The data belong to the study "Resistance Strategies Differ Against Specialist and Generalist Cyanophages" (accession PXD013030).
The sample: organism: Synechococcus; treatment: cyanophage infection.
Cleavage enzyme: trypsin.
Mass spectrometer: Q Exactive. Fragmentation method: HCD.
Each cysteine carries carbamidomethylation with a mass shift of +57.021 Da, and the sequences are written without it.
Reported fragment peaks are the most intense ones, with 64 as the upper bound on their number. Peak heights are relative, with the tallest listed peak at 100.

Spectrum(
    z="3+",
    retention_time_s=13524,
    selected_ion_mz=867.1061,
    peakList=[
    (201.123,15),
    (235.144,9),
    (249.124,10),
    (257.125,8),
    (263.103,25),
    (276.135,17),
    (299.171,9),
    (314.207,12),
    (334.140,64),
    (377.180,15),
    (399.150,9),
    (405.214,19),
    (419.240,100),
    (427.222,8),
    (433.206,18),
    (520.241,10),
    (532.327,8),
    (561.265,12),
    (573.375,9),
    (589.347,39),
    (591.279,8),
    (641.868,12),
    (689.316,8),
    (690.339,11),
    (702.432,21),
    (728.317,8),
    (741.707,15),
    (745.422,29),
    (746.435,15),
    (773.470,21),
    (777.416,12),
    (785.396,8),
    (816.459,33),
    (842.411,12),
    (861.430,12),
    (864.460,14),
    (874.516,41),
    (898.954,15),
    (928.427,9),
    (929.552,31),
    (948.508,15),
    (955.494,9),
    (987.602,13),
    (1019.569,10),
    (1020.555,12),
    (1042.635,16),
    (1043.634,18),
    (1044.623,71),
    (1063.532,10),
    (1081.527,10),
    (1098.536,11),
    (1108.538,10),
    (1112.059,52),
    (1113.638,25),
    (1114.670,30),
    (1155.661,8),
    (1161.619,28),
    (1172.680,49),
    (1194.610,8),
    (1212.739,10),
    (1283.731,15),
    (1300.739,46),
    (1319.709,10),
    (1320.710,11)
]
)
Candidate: GAFTPSEILDLASQAGLHDCVLER
Probability correct: 0.90
Modified residues: only the fixed ones | Error: +8.3 ppm | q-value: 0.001 | Measured neutral mass: 2598.296 Da | Order taken from the database: G1-F3, D10-A15, G16-L17, H18-R24
Ions assigned: {"928.43": "y(7)", "1098.54": "y(9)", "842.41": "y(15)^2", "898.95": "y(16)^2", "955.49": "y(17)^2", "1063.53": "y(19)^2", "1112.06": "y(20)^2", "276.14": "b(3)", "377.18": "b(4)", "561.27": "b(6)", "861.43": "p-NH3^3"}
Probably co-isolated: FDAVQQGLTALGIPFR, charge 2, m/z 866.98; its peaks: b(2) 263.10, b(3) 334.14, y(3) 419.24, b(4) 433.21, y(4) 532.33, y(5) 589.35, y(6) 702.43, y(7) 773.47, y(8) 874.52, y(9) 987.60, y(10) 1044.62, y(11) 1172.68, y(12) 1300.74